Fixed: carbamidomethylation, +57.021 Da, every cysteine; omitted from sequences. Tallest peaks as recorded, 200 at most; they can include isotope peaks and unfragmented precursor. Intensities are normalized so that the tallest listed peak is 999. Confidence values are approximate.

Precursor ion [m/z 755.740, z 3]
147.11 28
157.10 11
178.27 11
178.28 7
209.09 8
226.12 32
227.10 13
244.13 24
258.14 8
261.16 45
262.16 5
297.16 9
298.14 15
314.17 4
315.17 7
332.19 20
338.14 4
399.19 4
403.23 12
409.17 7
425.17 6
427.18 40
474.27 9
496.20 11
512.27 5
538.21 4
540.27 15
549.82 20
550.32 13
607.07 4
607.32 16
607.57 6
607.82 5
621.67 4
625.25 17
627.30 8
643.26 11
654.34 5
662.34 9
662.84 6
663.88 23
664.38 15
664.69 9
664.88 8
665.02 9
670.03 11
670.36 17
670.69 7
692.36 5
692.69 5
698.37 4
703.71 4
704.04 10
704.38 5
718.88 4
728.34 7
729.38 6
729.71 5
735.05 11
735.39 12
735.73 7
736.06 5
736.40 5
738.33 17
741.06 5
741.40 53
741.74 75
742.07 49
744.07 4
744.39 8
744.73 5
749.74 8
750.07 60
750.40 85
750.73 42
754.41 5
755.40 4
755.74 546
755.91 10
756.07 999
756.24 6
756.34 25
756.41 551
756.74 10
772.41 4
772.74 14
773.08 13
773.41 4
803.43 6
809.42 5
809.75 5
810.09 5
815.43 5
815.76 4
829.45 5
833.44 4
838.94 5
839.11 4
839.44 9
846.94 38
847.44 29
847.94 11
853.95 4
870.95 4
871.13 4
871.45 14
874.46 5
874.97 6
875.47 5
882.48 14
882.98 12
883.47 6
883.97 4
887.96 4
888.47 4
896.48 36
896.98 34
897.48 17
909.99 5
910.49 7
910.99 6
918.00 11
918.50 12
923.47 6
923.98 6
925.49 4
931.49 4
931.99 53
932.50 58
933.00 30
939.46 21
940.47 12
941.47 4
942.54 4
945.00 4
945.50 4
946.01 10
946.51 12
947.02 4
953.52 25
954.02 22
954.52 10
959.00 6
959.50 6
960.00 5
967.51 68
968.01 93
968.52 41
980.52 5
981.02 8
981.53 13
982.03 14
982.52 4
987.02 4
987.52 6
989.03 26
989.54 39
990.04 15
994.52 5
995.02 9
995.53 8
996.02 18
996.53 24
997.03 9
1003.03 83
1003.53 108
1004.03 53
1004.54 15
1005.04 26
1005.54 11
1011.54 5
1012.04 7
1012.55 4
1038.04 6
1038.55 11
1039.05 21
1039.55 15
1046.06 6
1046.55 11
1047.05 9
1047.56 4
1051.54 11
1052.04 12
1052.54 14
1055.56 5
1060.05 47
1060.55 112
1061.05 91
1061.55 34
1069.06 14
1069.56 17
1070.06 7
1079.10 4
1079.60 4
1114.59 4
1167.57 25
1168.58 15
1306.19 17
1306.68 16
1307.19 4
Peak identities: 756.07 [p+++ 13C], 756.41 [p+++ 13C2], 755.74 [p+++], 1060.55 [b20++ 13C], 1003.53 [b19++ 13C], 968.01 [b18++ 13C], 1061.05 [b20++ 13C2], 750.40 [p-NH3+++ 13C], 1003.03 [b19++], 967.51 [b18++], 750.07 [p-NH3+++], 932.50 [b17++ 13C], 931.99 [b17++], 1004.03 [b19++ 13C2], 1060.05 [b20++], 261.16 [y2], 750.73 [p-NH3+++ 13C2], 968.52 [b18++ 13C2], 846.94 [b15++], 896.48 [b16++], 1061.55 [b20++ 13C3], 896.98 [b16++ 13C], 226.12 [int. PQ], 933.00 [b17++ 13C2], 847.44 [b15++ 13C], 147.11 [y1], 1167.57 [b10], 996.53 [y19-NH3++ 13C], 244.13 [y2-NH3], 663.88 [y13++], 939.46 [b8], 549.82 [y11++], 332.19 [y3], 996.02 [y19-NH3++], 670.36 [y19+++ 13C], 897.48 [b16++ 13C2], 1004.54 [b19++ 13C3], 1168.58 [b10 13C], 664.38 [y13++ 13C], 1052.54 [b20-NH3++ 13C2], 550.32 [y11++ 13C], 403.23 [y4], 1052.04 [b20-NH3++ 13C], 940.47 [b8 13C], 847.94 [b15++ 13C2], 670.03 [y19+++], 157.10 [b1], 1051.54 [b20-NH3++], 1046.55 [y20-NH3++], 756.74 [p+++ 13C3], 995.02 [b19-NH3++ 13C], 997.03 [y19-NH3++ 13C2], 662.34 [b11++], 474.27 [y5], 1047.05 [y20-NH3++ 13C], 749.74 [p-H2O+++], 258.14 [b2], 664.88 [y13++ 13C2], 995.53 [y19-H2O++], 670.69 [y19+++ 13C2], 315.17 [y3-NH3], 959.00 [b18-NH3++], 1046.06 [y20-H2O++], 662.84 [b11++ 13C], 959.50 [b18-NH3++ 13C], 829.45 [y9], 960.00 [b18-NH3++ 13C2], 262.16 [y2 13C], 994.52 [b19-NH3++], 942.54 [y10], 888.47 [b16-NH3++ 13C], 1047.56 [y20-NH3++ 13C2], 887.96 [b16-NH3++], 703.71 [y20+++], 941.47 [b8 13C2]
Shortlist:
1) [+43.0058]-LTPQGQRDLDRIAGQVAAANK: 85%
Modified residues: carbamylation on the N-terminus
Matched intensity: 76%
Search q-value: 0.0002

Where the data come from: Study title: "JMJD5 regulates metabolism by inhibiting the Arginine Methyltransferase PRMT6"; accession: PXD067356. Organisms in this study: Homo sapiens and Mus musculus. Experimental condition: genotype: JMJD5 wild type. Digest: trypsin. Instrument: Orbitrap Fusion Lumos, HCD.